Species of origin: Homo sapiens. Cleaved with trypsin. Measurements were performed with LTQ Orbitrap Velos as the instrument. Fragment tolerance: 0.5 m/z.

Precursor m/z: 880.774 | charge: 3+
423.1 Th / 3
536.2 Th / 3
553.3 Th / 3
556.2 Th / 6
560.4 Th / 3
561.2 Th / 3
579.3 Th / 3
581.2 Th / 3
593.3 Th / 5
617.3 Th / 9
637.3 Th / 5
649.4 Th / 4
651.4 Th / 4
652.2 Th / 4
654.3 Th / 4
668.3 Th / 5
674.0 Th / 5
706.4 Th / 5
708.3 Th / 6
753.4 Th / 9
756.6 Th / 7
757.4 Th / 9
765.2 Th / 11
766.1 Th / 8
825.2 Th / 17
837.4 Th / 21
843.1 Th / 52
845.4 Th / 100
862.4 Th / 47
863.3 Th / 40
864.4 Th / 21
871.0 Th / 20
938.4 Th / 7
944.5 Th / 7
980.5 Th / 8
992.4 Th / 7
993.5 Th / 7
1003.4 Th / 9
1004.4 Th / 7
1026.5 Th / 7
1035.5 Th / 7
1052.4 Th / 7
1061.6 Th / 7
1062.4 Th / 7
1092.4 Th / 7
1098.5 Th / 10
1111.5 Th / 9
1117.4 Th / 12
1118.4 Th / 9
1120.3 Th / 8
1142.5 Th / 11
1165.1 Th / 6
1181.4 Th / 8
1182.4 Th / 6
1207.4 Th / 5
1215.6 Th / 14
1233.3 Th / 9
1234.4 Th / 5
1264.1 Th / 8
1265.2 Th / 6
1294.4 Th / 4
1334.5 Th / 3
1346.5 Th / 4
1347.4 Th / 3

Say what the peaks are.
654.3 = y5, 825.2 = y7 +GN, 938.4 = y8 +L, 1052.4 = y9 +N, 1181.4 = y10 +E, 1294.4 = y11 +L, 1142.5 = y19^2+, 1215.6 = y20^2+ +F, 1264.1 = y21^2+ +P, 992.4 = b8, 1120.3 = b9 +Q, 617.3 = b10^2+ +L, 1346.5 = b11 +L, 1165.1 = b20^2+, 843.1 = y21^3+ or b14-H2O^2+, 1233.3 = b10 or b21^2+, 1182.4 = y10 isotope, 1347.4 = b11 isotope

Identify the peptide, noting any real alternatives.
IPFC[Carbamidomethyl]DEVMQLLLENLGNENVHR
How sure: 0.90

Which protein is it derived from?
Importin subunit beta-1 (KPNB1, Q14974), residues 686 to 707.

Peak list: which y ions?
y5, y7, y8, y9, y10, y11, y19, y20 and y21.